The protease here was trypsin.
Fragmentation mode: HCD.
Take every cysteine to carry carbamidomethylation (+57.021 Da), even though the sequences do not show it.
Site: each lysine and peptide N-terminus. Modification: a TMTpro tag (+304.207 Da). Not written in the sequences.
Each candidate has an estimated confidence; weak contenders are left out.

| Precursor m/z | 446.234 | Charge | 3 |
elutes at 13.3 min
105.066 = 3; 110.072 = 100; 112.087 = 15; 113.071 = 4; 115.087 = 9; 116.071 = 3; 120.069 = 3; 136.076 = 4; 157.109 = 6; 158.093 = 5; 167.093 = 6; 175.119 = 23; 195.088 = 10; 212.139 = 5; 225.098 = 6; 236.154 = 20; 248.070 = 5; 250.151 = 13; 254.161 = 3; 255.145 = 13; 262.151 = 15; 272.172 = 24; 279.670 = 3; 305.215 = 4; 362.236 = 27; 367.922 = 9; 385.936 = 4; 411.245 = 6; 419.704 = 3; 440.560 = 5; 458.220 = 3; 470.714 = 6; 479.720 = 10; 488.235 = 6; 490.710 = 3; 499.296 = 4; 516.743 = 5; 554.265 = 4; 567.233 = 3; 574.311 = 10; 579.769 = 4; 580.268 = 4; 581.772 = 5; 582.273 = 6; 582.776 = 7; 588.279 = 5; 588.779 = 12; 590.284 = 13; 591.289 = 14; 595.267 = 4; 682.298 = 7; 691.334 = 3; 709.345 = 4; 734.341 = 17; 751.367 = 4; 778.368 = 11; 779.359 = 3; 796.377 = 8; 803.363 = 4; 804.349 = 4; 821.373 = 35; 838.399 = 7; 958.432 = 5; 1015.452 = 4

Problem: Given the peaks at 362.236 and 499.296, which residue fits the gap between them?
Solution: A residue mass of 137.059, that of histidine (H), matches the observed gap of 137.060.

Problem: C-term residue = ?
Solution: R = arginine.

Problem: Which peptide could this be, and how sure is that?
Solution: GHSCYRPR 0.99

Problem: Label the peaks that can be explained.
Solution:
  110.072 imm. H
  112.087 imm. R-NH3
  136.076 imm. Y
  157.109 y1-H2O
  158.093 y1-NH3
  175.119 y1
  225.098 HS internal
  248.070 SC internal
  250.151 b2++
  254.161 y2-H2O
  255.145 y2-NH3
  272.172 y2
  305.215 tag ion
  362.236 b1
  411.245 y3-NH3
  419.704 y6++
  440.560 precursor-NH3+++
  479.720 y7-NH3++
  488.235 y7++
  499.296 b2
  567.233 SCYR internal
  574.311 y4-NH3
  734.341 y5-NH3
  751.367 y5
  821.373 y6-NH3
  838.399 y6
  958.432 y7-NH3

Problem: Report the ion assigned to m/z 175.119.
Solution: The ion y1 accounts for m/z 175.119: the last residue (R), charge 1+.

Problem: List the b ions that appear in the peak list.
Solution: b1 and b2.